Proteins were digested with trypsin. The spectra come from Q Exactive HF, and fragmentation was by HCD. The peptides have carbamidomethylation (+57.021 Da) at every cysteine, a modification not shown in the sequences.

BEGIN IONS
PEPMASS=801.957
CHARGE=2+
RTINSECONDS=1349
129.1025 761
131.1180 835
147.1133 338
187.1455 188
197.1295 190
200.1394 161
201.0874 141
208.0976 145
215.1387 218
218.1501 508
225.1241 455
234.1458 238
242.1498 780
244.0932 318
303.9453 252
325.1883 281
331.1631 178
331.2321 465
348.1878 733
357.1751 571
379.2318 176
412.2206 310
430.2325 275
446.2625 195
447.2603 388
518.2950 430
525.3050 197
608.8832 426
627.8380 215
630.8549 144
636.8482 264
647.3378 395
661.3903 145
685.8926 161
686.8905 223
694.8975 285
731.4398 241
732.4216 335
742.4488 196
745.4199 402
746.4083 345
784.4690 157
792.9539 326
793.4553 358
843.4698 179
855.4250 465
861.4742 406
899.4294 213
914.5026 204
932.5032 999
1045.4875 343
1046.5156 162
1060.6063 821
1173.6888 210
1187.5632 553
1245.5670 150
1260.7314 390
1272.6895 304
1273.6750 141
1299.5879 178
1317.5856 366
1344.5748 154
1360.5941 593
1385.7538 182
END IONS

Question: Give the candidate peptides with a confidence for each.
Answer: ITQSLKAEASKDIAK (prob. 0.99)

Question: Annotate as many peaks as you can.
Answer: y1 (147.1133) | y2 (218.1501) | y3 (331.2321) | y4 (446.2625) | y6 (661.3903) | y7 (732.4216) | y8 (861.4742) | y9 (932.5032) | y10 (1060.6063) | y11 (1173.6888) | y12 (1260.7314) | y12^2+ (630.8549) | y13^2+ (694.8975) | y14^2+ (745.4199) | b2 (215.1387) | b4 (430.2325) | b7 (742.4488) | b12 (1272.6895) | b12^2+ (636.8482) | b13 (1385.7538) | y1-H2O (129.1025) | y2-H2O (200.1394) | y8-H2O (843.4698) | y9-H2O (914.5026) | y13-H2O^2+ (685.8926) | b2-H2O (197.1295) | b3-H2O (325.1883) | b4-H2O (412.2206) | b5-H2O (525.3050) | b12-H2O^2+ (627.8380) | a2 (187.1455) | precursor-H2O^2+ (792.9539) | precursor-NH3^2+ (793.4553) | int. AE (201.0874) | int. SKD (331.1631)

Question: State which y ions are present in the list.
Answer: y1, y2, y3, y4, y6, y7, y8, y9, y10, y11, y12, y13 and y14.

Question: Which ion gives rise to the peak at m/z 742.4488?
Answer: It is b7 at m/z 742.4488: the first 7 residues (ITQSLKA), charge 1+.